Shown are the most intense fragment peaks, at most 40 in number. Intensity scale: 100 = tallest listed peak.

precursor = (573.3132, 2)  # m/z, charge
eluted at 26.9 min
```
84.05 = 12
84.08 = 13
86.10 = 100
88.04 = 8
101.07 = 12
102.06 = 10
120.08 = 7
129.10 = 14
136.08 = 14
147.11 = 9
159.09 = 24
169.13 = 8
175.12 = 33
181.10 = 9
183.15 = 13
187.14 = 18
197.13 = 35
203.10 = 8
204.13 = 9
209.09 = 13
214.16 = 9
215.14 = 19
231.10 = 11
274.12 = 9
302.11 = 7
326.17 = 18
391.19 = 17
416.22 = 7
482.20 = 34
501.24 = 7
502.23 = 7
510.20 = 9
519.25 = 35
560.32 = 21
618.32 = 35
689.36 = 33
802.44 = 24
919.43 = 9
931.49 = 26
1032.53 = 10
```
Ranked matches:
1. ITEIESANLR (99%)
Modifications: none
Precursor mass error: +2.7 ppm
Share of listed intensity explained: 53%
Precursor neutral mass: 1144.612 Da
Residues whose order the peaks leave open: S6-L9
Fragment ions: 84.05: immonium E-18; 86.10: immonium L/I; 102.06: immonium E; 175.12: y1; 187.14: a2; 197.13: b2-18; 203.10: int. TE-28; 215.14: b2; 231.10: int. TE; 326.17: b3-18; 560.32: y5; 689.36: y6; 802.44: y7; 931.49: y8; 1032.53: y9

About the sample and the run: Digestion: trypsin. The experiment used HCD for fragmentation.